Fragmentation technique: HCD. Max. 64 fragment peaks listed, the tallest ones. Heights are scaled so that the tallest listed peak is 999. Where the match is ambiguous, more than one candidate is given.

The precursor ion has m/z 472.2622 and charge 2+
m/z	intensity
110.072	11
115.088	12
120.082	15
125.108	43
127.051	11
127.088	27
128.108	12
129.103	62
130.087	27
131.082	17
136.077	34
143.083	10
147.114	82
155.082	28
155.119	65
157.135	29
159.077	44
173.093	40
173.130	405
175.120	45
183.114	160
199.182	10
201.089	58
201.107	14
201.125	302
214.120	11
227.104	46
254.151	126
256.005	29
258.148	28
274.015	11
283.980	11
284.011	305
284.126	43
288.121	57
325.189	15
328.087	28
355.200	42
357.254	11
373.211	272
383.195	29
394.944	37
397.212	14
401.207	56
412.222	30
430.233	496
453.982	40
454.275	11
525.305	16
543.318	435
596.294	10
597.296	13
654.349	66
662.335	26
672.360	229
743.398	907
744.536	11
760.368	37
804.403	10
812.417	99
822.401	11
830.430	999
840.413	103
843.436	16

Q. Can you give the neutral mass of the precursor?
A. M = (m/z − 1.00728) × 2 = 942.510 Da.

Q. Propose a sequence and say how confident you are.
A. LSAELGPEK - 99%

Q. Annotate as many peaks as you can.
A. 127.09 internal GP-CO; 129.10 y1-H2O+; 130.09 y1-NH3+; 131.08 internal SA-CO; 147.11 y1+; 155.08 internal GP; 159.08 internal SA; 173.09 internal AE-CO; 173.13 a2+; 183.11 b2-H2O+; 201.09 internal AE; 201.13 b2+; 227.10 internal PE; 254.15 b3-H2O+; 258.15 y2-H2O+; 284.13 internal GPE; 288.12 internal SAE; 355.20 y3-H2O+; 373.21 y3+; 383.20 b4-H2O+; 397.21 internal ELGP; 401.21 b4+; 412.22 y4-H2O+; 430.23 y4+; 525.31 y5-H2O+; 543.32 y5+; 654.35 y6-H2O+; 672.36 y6+; 743.40 y7+; 812.42 y8-H2O+; 830.43 y8+

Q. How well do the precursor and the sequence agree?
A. theoretical_mz=472.2584; error=+8.1 ppm.